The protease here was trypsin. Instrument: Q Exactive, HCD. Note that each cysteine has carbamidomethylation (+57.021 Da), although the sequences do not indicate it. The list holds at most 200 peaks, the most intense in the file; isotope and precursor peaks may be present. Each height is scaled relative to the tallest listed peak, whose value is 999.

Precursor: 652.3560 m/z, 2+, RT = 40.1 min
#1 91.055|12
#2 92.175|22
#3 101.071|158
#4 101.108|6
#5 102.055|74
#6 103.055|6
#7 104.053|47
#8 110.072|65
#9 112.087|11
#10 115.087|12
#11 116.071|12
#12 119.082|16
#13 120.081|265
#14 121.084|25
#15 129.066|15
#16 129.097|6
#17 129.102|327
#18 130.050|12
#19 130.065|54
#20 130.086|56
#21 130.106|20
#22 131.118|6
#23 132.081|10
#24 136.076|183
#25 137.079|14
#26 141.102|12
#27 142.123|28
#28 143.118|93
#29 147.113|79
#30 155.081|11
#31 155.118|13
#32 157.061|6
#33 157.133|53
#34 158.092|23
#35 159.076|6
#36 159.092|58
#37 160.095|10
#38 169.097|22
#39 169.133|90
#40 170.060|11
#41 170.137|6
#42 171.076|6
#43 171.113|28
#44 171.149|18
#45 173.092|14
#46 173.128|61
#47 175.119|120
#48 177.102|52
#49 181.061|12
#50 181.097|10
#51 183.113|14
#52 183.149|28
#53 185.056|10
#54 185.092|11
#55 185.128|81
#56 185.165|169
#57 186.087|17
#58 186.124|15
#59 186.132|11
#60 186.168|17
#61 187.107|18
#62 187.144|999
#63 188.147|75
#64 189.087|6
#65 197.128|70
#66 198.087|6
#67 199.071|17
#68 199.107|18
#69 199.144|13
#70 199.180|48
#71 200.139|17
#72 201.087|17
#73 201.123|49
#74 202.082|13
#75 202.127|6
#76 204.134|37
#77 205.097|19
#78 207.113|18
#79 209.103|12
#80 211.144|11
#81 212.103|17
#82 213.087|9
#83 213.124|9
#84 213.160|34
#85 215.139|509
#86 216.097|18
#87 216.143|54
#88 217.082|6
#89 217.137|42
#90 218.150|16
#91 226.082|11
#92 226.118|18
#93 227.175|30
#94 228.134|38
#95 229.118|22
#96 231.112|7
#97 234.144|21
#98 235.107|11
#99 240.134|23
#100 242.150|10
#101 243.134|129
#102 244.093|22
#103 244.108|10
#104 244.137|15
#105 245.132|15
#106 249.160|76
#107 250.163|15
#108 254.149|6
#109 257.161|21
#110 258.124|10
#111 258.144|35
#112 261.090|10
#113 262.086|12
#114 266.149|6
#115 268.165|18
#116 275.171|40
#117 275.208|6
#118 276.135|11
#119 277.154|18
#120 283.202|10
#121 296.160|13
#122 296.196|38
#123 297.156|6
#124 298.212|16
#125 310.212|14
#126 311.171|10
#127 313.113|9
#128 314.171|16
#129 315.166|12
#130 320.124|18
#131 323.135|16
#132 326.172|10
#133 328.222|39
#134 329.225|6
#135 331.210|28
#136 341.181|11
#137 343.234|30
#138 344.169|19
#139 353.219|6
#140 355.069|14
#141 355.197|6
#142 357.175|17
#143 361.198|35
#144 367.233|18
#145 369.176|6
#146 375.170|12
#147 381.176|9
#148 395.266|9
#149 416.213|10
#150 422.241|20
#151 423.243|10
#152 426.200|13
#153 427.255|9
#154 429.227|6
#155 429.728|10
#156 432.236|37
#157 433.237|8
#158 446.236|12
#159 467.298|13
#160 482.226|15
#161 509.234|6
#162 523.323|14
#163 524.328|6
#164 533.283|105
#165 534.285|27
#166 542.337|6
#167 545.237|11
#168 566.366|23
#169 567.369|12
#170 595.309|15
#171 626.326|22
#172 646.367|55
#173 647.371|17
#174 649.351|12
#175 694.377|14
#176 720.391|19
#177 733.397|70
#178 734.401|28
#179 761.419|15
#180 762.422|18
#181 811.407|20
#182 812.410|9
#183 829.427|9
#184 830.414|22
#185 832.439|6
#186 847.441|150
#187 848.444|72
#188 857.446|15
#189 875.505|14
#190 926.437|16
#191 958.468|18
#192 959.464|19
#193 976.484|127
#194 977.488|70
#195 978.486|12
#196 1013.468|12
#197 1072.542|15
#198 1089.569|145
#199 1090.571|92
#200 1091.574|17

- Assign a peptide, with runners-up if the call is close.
  TILENSLTAWR, 99%

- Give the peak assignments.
  187.144 → a2
215.139 → b2
847.441 → y7
1089.569 → y9
243.134 → internal-LE
976.484 → y8
175.119 → y1
533.283 → y4
1090.571 → y9 isotope
188.147 → a2 isotope
102.055 → immonium E
848.444 → y7 isotope
197.128 → b2-H2O
977.488 → y8 isotope
733.397 → y6
173.128 → internal-SL-CO
159.092 → immonium W
646.367 → y5
216.143 → b2 isotope
201.123 → internal-SL
199.180 → internal-IL-CO
328.222 → b3
432.236 → y3
361.198 → y2
227.175 → internal-IL
734.401 → y6 isotope
534.285 → y4 isotope
158.092 → y1-NH3
244.093 → internal-EN
830.414 → y7-NH3
344.169 → y2-NH3
959.464 → y8-NH3
216.097 → internal-EN-CO
958.468 → y8-H2O
357.175 → internal-LEN
647.371 → y5 isotope
1091.574 → y9 2nd isotope
1072.542 → y9-NH3
244.137 → internal-LE isotope
183.113 → internal-SL-H2O
310.212 → b3-H2O
173.092 → internal-TA
202.082 → internal-NS
315.166 → internal-NSL
978.486 → y8 2nd isotope
226.082 → internal-EN-H2O
112.087 → immonium R-NH3
155.081 → internal-TA-H2O
160.095 → immonium W isotope
416.213 → internal-NSLT
258.124 → internal-AW
829.427 → y7-H2O
433.237 → y3 isotope
297.156 → internal-NSL-H2O
202.127 → internal-SL isotope
329.225 → b3 isotope
Probably co-isolated: IALEIGYPTPVK, charge 2, m/z 650.88; its peaks: y1 147.113, b2 185.128, b3 298.212, y3 343.234, b4 427.255, y7 761.419